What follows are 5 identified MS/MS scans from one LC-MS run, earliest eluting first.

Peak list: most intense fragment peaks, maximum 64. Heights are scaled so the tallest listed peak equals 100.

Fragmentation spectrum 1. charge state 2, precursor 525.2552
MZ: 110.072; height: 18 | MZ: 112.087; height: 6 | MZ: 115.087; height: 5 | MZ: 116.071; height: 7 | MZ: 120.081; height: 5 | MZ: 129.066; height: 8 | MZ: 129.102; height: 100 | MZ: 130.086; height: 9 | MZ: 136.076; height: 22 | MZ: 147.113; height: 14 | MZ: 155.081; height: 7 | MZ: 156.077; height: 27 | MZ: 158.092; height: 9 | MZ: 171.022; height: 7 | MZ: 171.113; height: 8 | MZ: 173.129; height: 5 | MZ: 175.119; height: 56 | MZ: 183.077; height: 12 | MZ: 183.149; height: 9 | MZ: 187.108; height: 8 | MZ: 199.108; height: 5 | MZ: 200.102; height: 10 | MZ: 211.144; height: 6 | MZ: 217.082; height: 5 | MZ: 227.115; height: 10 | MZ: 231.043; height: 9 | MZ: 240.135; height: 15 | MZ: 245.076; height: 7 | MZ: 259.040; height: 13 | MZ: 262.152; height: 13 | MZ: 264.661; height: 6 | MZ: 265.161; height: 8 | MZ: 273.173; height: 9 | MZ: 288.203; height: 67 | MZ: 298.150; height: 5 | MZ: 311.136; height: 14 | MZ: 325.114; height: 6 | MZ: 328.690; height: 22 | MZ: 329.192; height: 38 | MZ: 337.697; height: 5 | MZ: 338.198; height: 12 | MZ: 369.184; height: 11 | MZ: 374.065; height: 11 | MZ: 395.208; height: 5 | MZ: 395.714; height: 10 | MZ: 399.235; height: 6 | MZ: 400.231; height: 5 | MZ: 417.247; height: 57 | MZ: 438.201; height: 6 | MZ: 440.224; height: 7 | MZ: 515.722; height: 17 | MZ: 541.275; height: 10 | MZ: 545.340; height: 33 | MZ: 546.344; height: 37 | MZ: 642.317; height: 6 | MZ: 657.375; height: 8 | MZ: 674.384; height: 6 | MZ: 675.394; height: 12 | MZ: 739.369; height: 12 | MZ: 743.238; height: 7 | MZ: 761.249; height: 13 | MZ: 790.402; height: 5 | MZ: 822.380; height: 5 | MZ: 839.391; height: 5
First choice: [Gln->pyro-Glu]-QAQPTTAAAAH
Match confidence: 99%
Fragment ions:
MZ: 110.072; height: 18; assignment: H immonium | MZ: 112.087; height: 6; assignment: ? | MZ: 115.087; height: 5; assignment: ? | MZ: 116.071; height: 7; assignment: ? | MZ: 120.081; height: 5; assignment: ? | MZ: 129.066; height: 8; assignment: ? | MZ: 129.102; height: 100; assignment: ? | MZ: 130.086; height: 9; assignment: ? | MZ: 136.076; height: 22; assignment: ? | MZ: 147.113; height: 14; assignment: ? | MZ: 155.081; height: 7; assignment: a_2 | MZ: 156.077; height: 27; assignment: y_1 | MZ: 158.092; height: 9; assignment: ? | MZ: 171.022; height: 7; assignment: ? | MZ: 171.113; height: 8; assignment: ? | MZ: 173.129; height: 5; assignment: ? | MZ: 175.119; height: 56; assignment: ? | MZ: 183.077; height: 12; assignment: b_2 | MZ: 183.149; height: 9; assignment: ? | MZ: 187.108; height: 8; assignment: ? | MZ: 199.108; height: 5; assignment: ? | MZ: 200.102; height: 10; assignment: ? | MZ: 211.144; height: 6; assignment: ? | MZ: 217.082; height: 5; assignment: ? | MZ: 227.115; height: 10; assignment: y_2 | MZ: 231.043; height: 9; assignment: ? | MZ: 240.135; height: 15; assignment: ? | MZ: 245.076; height: 7; assignment: ? | MZ: 259.040; height: 13; assignment: ? | MZ: 262.152; height: 13; assignment: ? | MZ: 264.661; height: 6; assignment: ? | MZ: 265.161; height: 8; assignment: ? | MZ: 273.173; height: 9; assignment: ? | MZ: 288.203; height: 67; assignment: ? | MZ: 298.150; height: 5; assignment: y_3 | MZ: 311.136; height: 14; assignment: b_3 | MZ: 325.114; height: 6; assignment: ? | MZ: 328.690; height: 22; assignment: ? | MZ: 329.192; height: 38; assignment: ? | MZ: 337.697; height: 5; assignment: ? | MZ: 338.198; height: 12; assignment: ? | MZ: 369.184; height: 11; assignment: y_4 | MZ: 374.065; height: 11; assignment: ? | MZ: 395.208; height: 5; assignment: ? | MZ: 395.714; height: 10; assignment: ? | MZ: 399.235; height: 6; assignment: ? | MZ: 400.231; height: 5; assignment: ? | MZ: 417.247; height: 57; assignment: ? | MZ: 438.201; height: 6; assignment: ? | MZ: 440.224; height: 7; assignment: y_5 | MZ: 515.722; height: 17; assignment: ? | MZ: 541.275; height: 10; assignment: y_6 | MZ: 545.340; height: 33; assignment: ? | MZ: 546.344; height: 37; assignment: ? | MZ: 642.317; height: 6; assignment: y_7 | MZ: 657.375; height: 8; assignment: ? | MZ: 674.384; height: 6; assignment: ? | MZ: 675.394; height: 12; assignment: ? | MZ: 739.369; height: 12; assignment: y_8 | MZ: 743.238; height: 7; assignment: ? | MZ: 761.249; height: 13; assignment: ? | MZ: 790.402; height: 5; assignment: ? | MZ: 822.380; height: 5; assignment: ? | MZ: 839.391; height: 5; assignment: ?

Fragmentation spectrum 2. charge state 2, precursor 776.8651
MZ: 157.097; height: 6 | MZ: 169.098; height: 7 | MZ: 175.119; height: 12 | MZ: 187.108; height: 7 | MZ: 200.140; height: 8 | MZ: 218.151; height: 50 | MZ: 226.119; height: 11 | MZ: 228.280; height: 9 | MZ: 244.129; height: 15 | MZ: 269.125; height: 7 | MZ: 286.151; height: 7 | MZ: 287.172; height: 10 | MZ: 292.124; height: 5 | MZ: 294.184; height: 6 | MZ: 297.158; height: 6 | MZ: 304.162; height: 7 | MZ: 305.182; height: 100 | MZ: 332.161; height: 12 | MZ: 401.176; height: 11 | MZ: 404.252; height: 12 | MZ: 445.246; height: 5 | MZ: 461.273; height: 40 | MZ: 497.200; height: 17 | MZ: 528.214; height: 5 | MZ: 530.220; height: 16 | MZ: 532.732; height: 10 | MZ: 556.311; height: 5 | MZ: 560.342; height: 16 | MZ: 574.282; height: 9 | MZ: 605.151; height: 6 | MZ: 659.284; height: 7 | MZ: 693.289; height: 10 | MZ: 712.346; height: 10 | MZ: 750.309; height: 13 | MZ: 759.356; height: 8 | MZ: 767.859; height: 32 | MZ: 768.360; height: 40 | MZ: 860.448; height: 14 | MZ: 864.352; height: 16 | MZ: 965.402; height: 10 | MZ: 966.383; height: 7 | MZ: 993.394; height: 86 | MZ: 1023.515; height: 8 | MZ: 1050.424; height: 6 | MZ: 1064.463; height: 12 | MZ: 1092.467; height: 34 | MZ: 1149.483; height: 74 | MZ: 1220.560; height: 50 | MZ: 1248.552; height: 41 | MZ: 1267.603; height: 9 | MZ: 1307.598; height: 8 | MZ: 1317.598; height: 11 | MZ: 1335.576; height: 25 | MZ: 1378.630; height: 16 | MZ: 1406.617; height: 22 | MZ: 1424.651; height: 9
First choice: ERDEYGNEVGVSAK
Match confidence: 99%
Fragment ions:
MZ: 157.097; height: 6; assignment: VG internal | MZ: 169.098; height: 7; assignment: VS-H2O internal | MZ: 175.119; height: 12; assignment: ? | MZ: 187.108; height: 7; assignment: VS internal | MZ: 200.140; height: 8; assignment: y_2-H2O | MZ: 218.151; height: 50; assignment: y_2 | MZ: 226.119; height: 11; assignment: GVS-H2O internal | MZ: 228.280; height: 9; assignment: ? | MZ: 244.129; height: 15; assignment: GVS internal | MZ: 269.125; height: 7; assignment: b_2-NH3 | MZ: 286.151; height: 7; assignment: b_2 | MZ: 287.172; height: 10; assignment: y_3-H2O | MZ: 292.124; height: 5; assignment: ? | MZ: 294.184; height: 6; assignment: ? | MZ: 297.158; height: 6; assignment: ? | MZ: 304.162; height: 7; assignment: ? | MZ: 305.182; height: 100; assignment: y_3 | MZ: 332.161; height: 12; assignment: ? | MZ: 401.176; height: 11; assignment: b_3 | MZ: 404.252; height: 12; assignment: y_4 | MZ: 445.246; height: 5; assignment: ? | MZ: 461.273; height: 40; assignment: y_5 | MZ: 497.200; height: 17; assignment: b_8^2 | MZ: 528.214; height: 5; assignment: ? | MZ: 530.220; height: 16; assignment: b_4 | MZ: 532.732; height: 10; assignment: ? | MZ: 556.311; height: 5; assignment: ? | MZ: 560.342; height: 16; assignment: y_6 | MZ: 574.282; height: 9; assignment: ? | MZ: 605.151; height: 6; assignment: ? | MZ: 659.284; height: 7; assignment: b_12-H2O^2 | MZ: 693.289; height: 10; assignment: b_5 | MZ: 712.346; height: 10; assignment: y_13^2 | MZ: 750.309; height: 13; assignment: b_6 | MZ: 759.356; height: 8; assignment: ? | MZ: 767.859; height: 32; assignment: prec-H2O^2 | MZ: 768.360; height: 40; assignment: prec-NH3^2 | MZ: 860.448; height: 14; assignment: y_9 | MZ: 864.352; height: 16; assignment: b_7 | MZ: 965.402; height: 10; assignment: a_8 | MZ: 966.383; height: 7; assignment: ? | MZ: 993.394; height: 86; assignment: b_8 | MZ: 1023.515; height: 8; assignment: y_10 | MZ: 1050.424; height: 6; assignment: ? | MZ: 1064.463; height: 12; assignment: a_9 | MZ: 1092.467; height: 34; assignment: b_9 | MZ: 1149.483; height: 74; assignment: b_10 | MZ: 1220.560; height: 50; assignment: a_11 | MZ: 1248.552; height: 41; assignment: b_11 | MZ: 1267.603; height: 9; assignment: ? | MZ: 1307.598; height: 8; assignment: a_12 | MZ: 1317.598; height: 11; assignment: ? | MZ: 1335.576; height: 25; assignment: b_12 | MZ: 1378.630; height: 16; assignment: a_13 | MZ: 1406.617; height: 22; assignment: b_13 | MZ: 1424.651; height: 9; assignment: ?

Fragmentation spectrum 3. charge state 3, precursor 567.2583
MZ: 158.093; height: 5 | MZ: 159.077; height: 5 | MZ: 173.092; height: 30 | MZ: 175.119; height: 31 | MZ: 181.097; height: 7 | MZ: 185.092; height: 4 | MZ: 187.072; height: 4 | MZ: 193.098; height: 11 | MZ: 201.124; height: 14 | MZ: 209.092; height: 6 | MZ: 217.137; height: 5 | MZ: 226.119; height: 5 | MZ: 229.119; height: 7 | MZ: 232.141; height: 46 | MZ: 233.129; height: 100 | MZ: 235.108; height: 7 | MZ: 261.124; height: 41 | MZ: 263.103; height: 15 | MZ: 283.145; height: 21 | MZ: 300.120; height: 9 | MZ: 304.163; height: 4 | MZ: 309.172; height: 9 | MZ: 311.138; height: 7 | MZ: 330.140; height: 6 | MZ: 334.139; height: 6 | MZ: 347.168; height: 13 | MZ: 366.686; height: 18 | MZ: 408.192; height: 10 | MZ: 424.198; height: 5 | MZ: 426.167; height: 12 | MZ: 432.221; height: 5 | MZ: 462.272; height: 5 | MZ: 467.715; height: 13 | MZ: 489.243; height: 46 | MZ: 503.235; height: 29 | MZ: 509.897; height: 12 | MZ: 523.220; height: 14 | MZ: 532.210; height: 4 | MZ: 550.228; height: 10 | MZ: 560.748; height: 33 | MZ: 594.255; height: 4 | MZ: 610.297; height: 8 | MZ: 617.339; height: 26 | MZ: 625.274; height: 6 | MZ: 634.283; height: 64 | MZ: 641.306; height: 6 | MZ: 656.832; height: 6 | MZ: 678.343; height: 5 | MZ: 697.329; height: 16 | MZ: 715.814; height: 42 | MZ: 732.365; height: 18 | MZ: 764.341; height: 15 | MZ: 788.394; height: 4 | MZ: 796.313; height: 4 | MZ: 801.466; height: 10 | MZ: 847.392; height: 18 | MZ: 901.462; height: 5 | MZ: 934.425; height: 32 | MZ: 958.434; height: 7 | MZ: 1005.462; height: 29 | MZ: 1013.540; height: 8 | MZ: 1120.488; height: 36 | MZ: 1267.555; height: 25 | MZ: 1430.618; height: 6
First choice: ATPYFDASDDKGQER
Match confidence: 99%
Fragment ions:
MZ: 158.093; height: 5; assignment: y_1-NH3 | MZ: 159.077; height: 5; assignment: AS internal | MZ: 173.092; height: 30; assignment: b_2 | MZ: 175.119; height: 31; assignment: y_1 | MZ: 181.097; height: 7; assignment: ? | MZ: 185.092; height: 4; assignment: ? | MZ: 187.072; height: 4; assignment: DA internal | MZ: 193.098; height: 11; assignment: ? | MZ: 201.124; height: 14; assignment: ? | MZ: 209.092; height: 6; assignment: ? | MZ: 217.137; height: 5; assignment: ? | MZ: 226.119; height: 5; assignment: ? | MZ: 229.119; height: 7; assignment: ? | MZ: 232.141; height: 46; assignment: ? | MZ: 233.129; height: 100; assignment: PY-CO internal | MZ: 235.108; height: 7; assignment: FD-CO internal | MZ: 261.124; height: 41; assignment: PY internal | MZ: 263.103; height: 15; assignment: FD internal | MZ: 283.145; height: 21; assignment: YF-CO internal | MZ: 300.120; height: 9; assignment: ? | MZ: 304.163; height: 4; assignment: y_2 | MZ: 309.172; height: 9; assignment: y_5^2 | MZ: 311.138; height: 7; assignment: YF internal | MZ: 330.140; height: 6; assignment: ? | MZ: 334.139; height: 6; assignment: FDA internal | MZ: 347.168; height: 13; assignment: ? | MZ: 366.686; height: 18; assignment: y_6^2 | MZ: 408.192; height: 10; assignment: PYF internal | MZ: 424.198; height: 5; assignment: y_7^2 | MZ: 426.167; height: 12; assignment: YFD internal | MZ: 432.221; height: 5; assignment: y_3 | MZ: 462.272; height: 5; assignment: ? | MZ: 467.715; height: 13; assignment: y_8^2 | MZ: 489.243; height: 46; assignment: y_4 | MZ: 503.235; height: 29; assignment: y_9^2 | MZ: 509.897; height: 12; assignment: y_13^3 | MZ: 523.220; height: 14; assignment: PYFD internal | MZ: 532.210; height: 4; assignment: ? | MZ: 550.228; height: 10; assignment: ? | MZ: 560.748; height: 33; assignment: y_10^2 | MZ: 594.255; height: 4; assignment: PYFDA internal | MZ: 610.297; height: 8; assignment: ? | MZ: 617.339; height: 26; assignment: y_5 | MZ: 625.274; height: 6; assignment: y_11-H2O^2 | MZ: 634.283; height: 64; assignment: y_11^2 | MZ: 641.306; height: 6; assignment: ? | MZ: 656.832; height: 6; assignment: ? | MZ: 678.343; height: 5; assignment: ? | MZ: 697.329; height: 16; assignment: ? | MZ: 715.814; height: 42; assignment: y_12^2 | MZ: 732.365; height: 18; assignment: y_6 | MZ: 764.341; height: 15; assignment: y_13^2 | MZ: 788.394; height: 4; assignment: ? | MZ: 796.313; height: 4; assignment: ? | MZ: 801.466; height: 10; assignment: ? | MZ: 847.392; height: 18; assignment: y_7 | MZ: 901.462; height: 5; assignment: ? | MZ: 934.425; height: 32; assignment: y_8 | MZ: 958.434; height: 7; assignment: ? | MZ: 1005.462; height: 29; assignment: y_9 | MZ: 1013.540; height: 8; assignment: ? | MZ: 1120.488; height: 36; assignment: y_10 | MZ: 1267.555; height: 25; assignment: y_11 | MZ: 1430.618; height: 6; assignment: y_12

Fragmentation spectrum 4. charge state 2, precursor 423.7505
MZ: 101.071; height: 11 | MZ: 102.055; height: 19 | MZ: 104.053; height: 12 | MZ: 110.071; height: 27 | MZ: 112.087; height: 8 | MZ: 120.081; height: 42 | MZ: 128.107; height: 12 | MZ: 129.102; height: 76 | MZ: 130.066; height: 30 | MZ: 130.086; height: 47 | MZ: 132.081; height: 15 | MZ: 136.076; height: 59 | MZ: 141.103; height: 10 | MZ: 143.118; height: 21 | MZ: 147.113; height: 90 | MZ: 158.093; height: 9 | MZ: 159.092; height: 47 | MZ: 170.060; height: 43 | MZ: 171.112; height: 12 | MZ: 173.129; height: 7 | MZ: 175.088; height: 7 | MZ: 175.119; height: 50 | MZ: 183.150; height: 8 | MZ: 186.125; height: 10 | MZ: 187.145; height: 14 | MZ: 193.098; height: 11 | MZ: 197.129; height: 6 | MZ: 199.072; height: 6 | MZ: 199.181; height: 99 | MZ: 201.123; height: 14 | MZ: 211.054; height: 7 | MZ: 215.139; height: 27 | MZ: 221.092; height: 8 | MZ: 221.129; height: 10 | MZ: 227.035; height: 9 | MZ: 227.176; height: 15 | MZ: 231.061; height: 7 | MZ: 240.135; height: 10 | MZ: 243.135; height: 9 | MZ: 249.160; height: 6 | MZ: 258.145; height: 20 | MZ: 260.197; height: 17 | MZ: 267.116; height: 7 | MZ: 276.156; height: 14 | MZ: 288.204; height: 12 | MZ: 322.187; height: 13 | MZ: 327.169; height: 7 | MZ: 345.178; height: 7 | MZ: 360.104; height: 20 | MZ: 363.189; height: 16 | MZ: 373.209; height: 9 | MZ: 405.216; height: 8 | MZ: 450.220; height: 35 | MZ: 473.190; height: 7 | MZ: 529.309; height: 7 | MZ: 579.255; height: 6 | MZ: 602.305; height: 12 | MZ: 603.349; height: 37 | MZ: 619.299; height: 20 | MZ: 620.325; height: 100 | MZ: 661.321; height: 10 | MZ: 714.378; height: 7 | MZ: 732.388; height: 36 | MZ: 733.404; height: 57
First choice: ILGISSEK
Match confidence: 99%
Fragment ions:
MZ: 101.071; height: 11; assignment: ? | MZ: 102.055; height: 19; assignment: E immonium | MZ: 104.053; height: 12; assignment: ? | MZ: 110.071; height: 27; assignment: ? | MZ: 112.087; height: 8; assignment: ? | MZ: 120.081; height: 42; assignment: ? | MZ: 128.107; height: 12; assignment: ? | MZ: 129.102; height: 76; assignment: y_1-H2O | MZ: 130.066; height: 30; assignment: ? | MZ: 130.086; height: 47; assignment: y_1-NH3 | MZ: 132.081; height: 15; assignment: ? | MZ: 136.076; height: 59; assignment: ? | MZ: 141.103; height: 10; assignment: ? | MZ: 143.118; height: 21; assignment: ? | MZ: 147.113; height: 90; assignment: y_1 | MZ: 158.093; height: 9; assignment: ? | MZ: 159.092; height: 47; assignment: ? | MZ: 170.060; height: 43; assignment: ? | MZ: 171.112; height: 12; assignment: ? | MZ: 173.129; height: 7; assignment: ? | MZ: 175.088; height: 7; assignment: ? | MZ: 175.119; height: 50; assignment: ? | MZ: 183.150; height: 8; assignment: ? | MZ: 186.125; height: 10; assignment: ? | MZ: 187.145; height: 14; assignment: ? | MZ: 193.098; height: 11; assignment: ? | MZ: 197.129; height: 6; assignment: ? | MZ: 199.072; height: 6; assignment: ? | MZ: 199.181; height: 99; assignment: a_2 | MZ: 201.123; height: 14; assignment: ? | MZ: 211.054; height: 7; assignment: ? | MZ: 215.139; height: 27; assignment: ? | MZ: 221.092; height: 8; assignment: ? | MZ: 221.129; height: 10; assignment: ? | MZ: 227.035; height: 9; assignment: ? | MZ: 227.176; height: 15; assignment: b_2 | MZ: 231.061; height: 7; assignment: ? | MZ: 240.135; height: 10; assignment: ? | MZ: 243.135; height: 9; assignment: ? | MZ: 249.160; height: 6; assignment: ? | MZ: 258.145; height: 20; assignment: y_2-H2O | MZ: 260.197; height: 17; assignment: ? | MZ: 267.116; height: 7; assignment: ? | MZ: 276.156; height: 14; assignment: y_2 | MZ: 288.204; height: 12; assignment: ? | MZ: 322.187; height: 13; assignment: ? | MZ: 327.169; height: 7; assignment: ? | MZ: 345.178; height: 7; assignment: y_3-H2O | MZ: 360.104; height: 20; assignment: ? | MZ: 363.189; height: 16; assignment: y_3 | MZ: 373.209; height: 9; assignment: ? | MZ: 405.216; height: 8; assignment: ? | MZ: 450.220; height: 35; assignment: y_4 | MZ: 473.190; height: 7; assignment: ? | MZ: 529.309; height: 7; assignment: ? | MZ: 579.255; height: 6; assignment: ? | MZ: 602.305; height: 12; assignment: ? | MZ: 603.349; height: 37; assignment: ? | MZ: 619.299; height: 20; assignment: ? | MZ: 620.325; height: 100; assignment: y_6 | MZ: 661.321; height: 10; assignment: ? | MZ: 714.378; height: 7; assignment: ? | MZ: 732.388; height: 36; assignment: ? | MZ: 733.404; height: 57; assignment: y_7

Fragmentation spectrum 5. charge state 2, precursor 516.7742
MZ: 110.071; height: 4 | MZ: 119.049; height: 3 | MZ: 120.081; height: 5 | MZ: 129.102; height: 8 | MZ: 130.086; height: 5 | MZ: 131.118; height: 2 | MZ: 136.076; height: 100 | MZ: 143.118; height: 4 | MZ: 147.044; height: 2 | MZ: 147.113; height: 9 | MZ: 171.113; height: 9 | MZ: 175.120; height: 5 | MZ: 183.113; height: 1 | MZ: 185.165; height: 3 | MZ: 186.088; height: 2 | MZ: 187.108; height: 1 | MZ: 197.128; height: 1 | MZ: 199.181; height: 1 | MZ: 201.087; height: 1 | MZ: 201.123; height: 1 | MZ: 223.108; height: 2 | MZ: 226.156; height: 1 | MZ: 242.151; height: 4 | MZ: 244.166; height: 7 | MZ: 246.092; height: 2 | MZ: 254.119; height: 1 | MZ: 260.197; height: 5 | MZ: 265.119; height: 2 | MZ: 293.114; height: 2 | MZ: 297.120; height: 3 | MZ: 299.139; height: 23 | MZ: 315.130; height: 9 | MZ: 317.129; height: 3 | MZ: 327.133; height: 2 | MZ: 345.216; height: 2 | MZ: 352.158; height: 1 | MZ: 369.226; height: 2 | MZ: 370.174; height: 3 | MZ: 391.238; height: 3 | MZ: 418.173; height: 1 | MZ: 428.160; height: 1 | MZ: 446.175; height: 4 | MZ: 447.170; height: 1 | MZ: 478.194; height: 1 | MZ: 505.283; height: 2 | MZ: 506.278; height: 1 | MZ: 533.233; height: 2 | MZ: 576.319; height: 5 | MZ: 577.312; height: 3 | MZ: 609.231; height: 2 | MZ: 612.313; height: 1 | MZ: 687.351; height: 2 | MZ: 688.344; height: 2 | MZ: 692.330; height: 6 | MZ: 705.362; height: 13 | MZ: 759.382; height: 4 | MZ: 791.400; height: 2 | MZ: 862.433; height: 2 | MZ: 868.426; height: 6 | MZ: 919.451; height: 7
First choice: LGAVDMTTPK
Match confidence: 99%
Fragment ions:
MZ: 110.071; height: 4; assignment: ? | MZ: 119.049; height: 3; assignment: ? | MZ: 120.081; height: 5; assignment: ? | MZ: 129.102; height: 8; assignment: y_1-H2O | MZ: 130.086; height: 5; assignment: y_1-NH3 | MZ: 131.118; height: 2; assignment: ? | MZ: 136.076; height: 100; assignment: ? | MZ: 143.118; height: 4; assignment: a_2 | MZ: 147.044; height: 2; assignment: ? | MZ: 147.113; height: 9; assignment: y_1 | MZ: 171.113; height: 9; assignment: b_2 | MZ: 175.120; height: 5; assignment: ? | MZ: 183.113; height: 1; assignment: ? | MZ: 185.165; height: 3; assignment: ? | MZ: 186.088; height: 2; assignment: ? | MZ: 187.108; height: 1; assignment: ? | MZ: 197.128; height: 1; assignment: ? | MZ: 199.181; height: 1; assignment: ? | MZ: 201.087; height: 1; assignment: ? | MZ: 201.123; height: 1; assignment: ? | MZ: 223.108; height: 2; assignment: ? | MZ: 226.156; height: 1; assignment: y_2-H2O | MZ: 242.151; height: 4; assignment: b_3 | MZ: 244.166; height: 7; assignment: y_2 | MZ: 246.092; height: 2; assignment: ? | MZ: 254.119; height: 1; assignment: ? | MZ: 260.197; height: 5; assignment: ? | MZ: 265.119; height: 2; assignment: ? | MZ: 293.114; height: 2; assignment: ? | MZ: 297.120; height: 3; assignment: ? | MZ: 299.139; height: 23; assignment: ? | MZ: 315.130; height: 9; assignment: ? | MZ: 317.129; height: 3; assignment: ? | MZ: 327.133; height: 2; assignment: ? | MZ: 345.216; height: 2; assignment: y_3 | MZ: 352.158; height: 1; assignment: ? | MZ: 369.226; height: 2; assignment: ? | MZ: 370.174; height: 3; assignment: ? | MZ: 391.238; height: 3; assignment: ? | MZ: 418.173; height: 1; assignment: ? | MZ: 428.160; height: 1; assignment: ? | MZ: 446.175; height: 4; assignment: ? | MZ: 447.170; height: 1; assignment: ? | MZ: 478.194; height: 1; assignment: ? | MZ: 505.283; height: 2; assignment: ? | MZ: 506.278; height: 1; assignment: ? | MZ: 533.233; height: 2; assignment: ? | MZ: 576.319; height: 5; assignment: ? | MZ: 577.312; height: 3; assignment: ? | MZ: 609.231; height: 2; assignment: ? | MZ: 612.313; height: 1; assignment: ? | MZ: 687.351; height: 2; assignment: ? | MZ: 688.344; height: 2; assignment: b_7 | MZ: 692.330; height: 6; assignment: y_6 | MZ: 705.362; height: 13; assignment: ? | MZ: 759.382; height: 4; assignment: ? | MZ: 791.400; height: 2; assignment: y_7 | MZ: 862.433; height: 2; assignment: y_8 | MZ: 868.426; height: 6; assignment: b_9-H2O | MZ: 919.451; height: 7; assignment: y_9
Looks chimeric with: YYEANMIK [z=2] - y_2 260.197; b_2 327.133; y_3 391.238; y_4 505.283; y_5 576.319; y_6 705.362

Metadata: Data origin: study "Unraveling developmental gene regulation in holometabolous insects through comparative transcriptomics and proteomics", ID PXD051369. Species of origin: Bombyx mori. Experimental condition: material: whole animal; time: egg, freshly laid (white); stage: egg. Proteins were digested with trypsin. The instrument in this experiment was Orbitrap Exploris 480; ions were fragmented by HCD.